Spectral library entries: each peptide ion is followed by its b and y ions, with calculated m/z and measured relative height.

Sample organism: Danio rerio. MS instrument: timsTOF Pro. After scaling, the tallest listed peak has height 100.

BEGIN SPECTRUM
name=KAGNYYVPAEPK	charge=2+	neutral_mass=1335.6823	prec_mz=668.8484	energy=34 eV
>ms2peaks
200.139 / 1.76 b2
244.166 / 23.68 y2
257.161 / 9.00 b3
371.204 / 11.94 b4
373.208 / 12.33 y3
444.245 / 6.46 y4
534.267 / 14.28 b5
541.298 / 100.00 y5
640.366 / 32.69 y6
697.330 / 22.12 b6
796.399 / 64.60 b7
803.430 / 18.01 y7
893.452 / 5.09 b8
964.489 / 13.70 b9
966.493 / 7.83 y8
1080.536 / 1.76 y9
1093.531 / 15.45 b10
1137.557 / 3.92 y10
1208.595 / 5.09 y11
END SPECTRUM

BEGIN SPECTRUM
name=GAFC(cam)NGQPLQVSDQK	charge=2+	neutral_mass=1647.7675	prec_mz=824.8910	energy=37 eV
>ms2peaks
275.171 / 81.35 y2
276.134 / 86.43 b3
390.198 / 94.92 y3
436.165 / 62.70 b4
477.230 / 79.64 y4
576.299 / 62.70 y5
607.229 / 44.07 b6
704.357 / 37.28 y6
735.288 / 100.00 b7
817.441 / 83.06 y7
914.494 / 35.60 y8
1172.552 / 59.33 b11
END SPECTRUM

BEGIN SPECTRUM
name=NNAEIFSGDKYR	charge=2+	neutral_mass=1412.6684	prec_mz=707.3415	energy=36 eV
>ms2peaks
229.093 / 44.43 b2
300.130 / 56.54 b3
338.182 / 20.78 y2
429.173 / 54.10 b4
466.277 / 49.27 y3
542.257 / 4.35 b5
581.304 / 24.63 y4
638.326 / 34.30 y5
689.325 / 14.01 b6
725.358 / 45.90 y6
776.357 / 5.80 b7
872.426 / 100.00 y7
948.406 / 12.56 b9
985.510 / 15.94 y8
1114.553 / 33.81 y9
1185.590 / 20.78 y10
END SPECTRUM